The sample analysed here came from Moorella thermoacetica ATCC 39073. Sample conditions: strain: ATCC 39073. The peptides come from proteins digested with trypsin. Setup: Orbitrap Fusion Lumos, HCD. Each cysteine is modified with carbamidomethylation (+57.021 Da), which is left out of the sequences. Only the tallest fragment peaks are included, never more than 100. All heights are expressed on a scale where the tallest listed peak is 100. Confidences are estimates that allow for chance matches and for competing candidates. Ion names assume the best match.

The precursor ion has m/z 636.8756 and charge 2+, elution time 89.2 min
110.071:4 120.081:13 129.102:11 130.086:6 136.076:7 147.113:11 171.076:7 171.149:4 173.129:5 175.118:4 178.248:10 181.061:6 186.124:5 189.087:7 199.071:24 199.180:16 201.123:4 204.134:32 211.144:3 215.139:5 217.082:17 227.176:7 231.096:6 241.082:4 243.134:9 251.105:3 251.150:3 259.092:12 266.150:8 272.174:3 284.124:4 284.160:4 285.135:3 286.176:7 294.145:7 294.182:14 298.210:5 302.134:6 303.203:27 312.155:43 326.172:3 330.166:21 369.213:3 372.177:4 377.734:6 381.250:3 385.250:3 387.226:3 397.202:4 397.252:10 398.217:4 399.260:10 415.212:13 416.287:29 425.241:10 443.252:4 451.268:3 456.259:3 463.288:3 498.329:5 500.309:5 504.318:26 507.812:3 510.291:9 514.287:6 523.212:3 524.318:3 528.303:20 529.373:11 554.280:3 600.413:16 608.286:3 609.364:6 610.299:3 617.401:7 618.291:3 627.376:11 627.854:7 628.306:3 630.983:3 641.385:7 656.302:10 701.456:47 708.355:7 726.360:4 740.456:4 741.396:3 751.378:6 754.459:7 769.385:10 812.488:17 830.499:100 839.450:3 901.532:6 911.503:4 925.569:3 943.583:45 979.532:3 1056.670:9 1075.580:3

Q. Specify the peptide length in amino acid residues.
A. It contains 12 residues.

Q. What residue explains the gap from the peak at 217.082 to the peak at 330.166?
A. A difference of 113.084 is observed; it matches leucine or isoleucine (L/I), residue mass 113.084.

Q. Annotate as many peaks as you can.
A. 147.113 y(1) +K; 204.134 y(2) +G; 303.203 y(3) +V; 416.287 y(4) +L; 529.373 y(5) +I; 600.413 y(6) +A; 701.456 y(7) +T; 830.499 y(8) +E; 943.583 y(9) +I; 1056.670 y(10) +L; 217.082 b(2) +ES; 330.166 b(3) +L; 443.252 b(4) +I; 129.102 y(1)-H2O; 130.086 y(1)-NH3; 186.124 y(2)-H2O; 286.176 y(3)-NH3; 399.260 y(4)-NH3; 812.488 y(8)-H2O; 925.569 y(9)-H2O; 463.288 y(9)-H2O^2; 199.071 b(2)-H2O; 312.155 b(3)-H2O; 425.241 b(4)-H2O; 554.280 b(5)-H2O; 839.450 b(8)-H2O; 189.087 a(2); 173.129 SL-CO internal; 199.180 LI-CO internal; 201.123 SL internal; 215.139 IE-CO internal; 227.176 LI internal; 231.096 ET internal; 243.134 IE internal; 284.124 ETA-H2O internal; 298.210 AIL internal; 302.134 ETA internal

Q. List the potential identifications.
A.
1. ESLIETAILVGK [99%]

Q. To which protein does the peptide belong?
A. Metalloprotease TldD (Moth_1542, Q2RI88), residues 74 to 85 (not unique: other genes encoding it, 1).

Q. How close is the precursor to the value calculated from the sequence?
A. Error +2.3 ppm vs. calculated m/z 636.8741.

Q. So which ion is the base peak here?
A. You are looking at y(8) at m/z 830.499, which corresponds to the last 8 residues (ETAILVGK), charge 1+.

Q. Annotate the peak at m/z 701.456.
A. m/z 701.456 = y(7); the last 7 residues (TAILVGK), charge 1+.